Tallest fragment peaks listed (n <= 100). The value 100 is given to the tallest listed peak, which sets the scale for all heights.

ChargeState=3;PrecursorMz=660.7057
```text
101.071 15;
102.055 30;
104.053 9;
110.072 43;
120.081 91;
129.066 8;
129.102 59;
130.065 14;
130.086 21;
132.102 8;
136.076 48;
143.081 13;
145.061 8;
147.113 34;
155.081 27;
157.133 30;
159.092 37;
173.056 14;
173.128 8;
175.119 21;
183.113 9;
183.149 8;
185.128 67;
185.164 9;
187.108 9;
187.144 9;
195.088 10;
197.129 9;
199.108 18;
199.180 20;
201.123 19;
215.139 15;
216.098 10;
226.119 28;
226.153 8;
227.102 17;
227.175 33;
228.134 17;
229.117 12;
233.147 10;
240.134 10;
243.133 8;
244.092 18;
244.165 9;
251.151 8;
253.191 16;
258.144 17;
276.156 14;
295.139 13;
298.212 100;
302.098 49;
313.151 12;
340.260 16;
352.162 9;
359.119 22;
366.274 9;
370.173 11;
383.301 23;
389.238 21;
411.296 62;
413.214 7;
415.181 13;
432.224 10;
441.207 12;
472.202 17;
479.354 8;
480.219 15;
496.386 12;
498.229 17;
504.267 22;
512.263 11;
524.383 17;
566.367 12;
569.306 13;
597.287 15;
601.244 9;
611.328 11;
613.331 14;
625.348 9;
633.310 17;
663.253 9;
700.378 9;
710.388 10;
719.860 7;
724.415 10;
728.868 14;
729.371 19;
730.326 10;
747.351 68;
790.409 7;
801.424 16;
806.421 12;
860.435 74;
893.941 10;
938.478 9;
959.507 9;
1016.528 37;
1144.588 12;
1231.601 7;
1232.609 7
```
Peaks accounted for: 102.055 (imm E) | 129.102 (y1-H2O) | 130.086 (y1-NH3) | 147.113 (y1) | 157.133 (a2) | 185.128 (b2) | 216.098 (int(GAS)) | 226.119 (int(PGA)) | 228.134 (int(AGV)) | 258.144 (y2-H2O) | 276.156 (y2) | 298.212 (b3) | 313.151 (int(PGAS)) | 340.260 (int(LLL)) | 359.119 (int(NED)) | 370.173 (int(PGASG)) | 383.301 (a4) | 389.238 (y3) | 411.296 (b4) | 441.207 (int(PGASGA)) | 472.202 (int(INED)) | 496.386 (a5) | 504.267 (y4) | 524.383 (b5) | 633.310 (y5) | 719.860 (y15-H2O++) | 728.868 (y15++) | 729.371 (y15++ isotope) | 730.326 (y6-NH3) | 747.351 (y6) | 860.435 (y7) | 959.507 (y8) | 1016.528 (y9) | 1144.588 (y11)
Proposed peptide: LALLLPGASGAGVINEDLEK
Confidence in the match: 0.99
PTMs: none
Theoretical neutral mass: 1979.0939 Da
Precursor mass error: +0.7 ppm
Bond coverage: 14 of 19
Protein match: Serine/arginine repetitive matrix protein 1 (Srrm1, Q9VU43)
Species: Drosophila melanogaster
Neutral mass: 1979.095 Da

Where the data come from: Organism: Drosophila melanogaster. Digested with trypsin. Instrument: Q Exactive (fragmentation by HCD).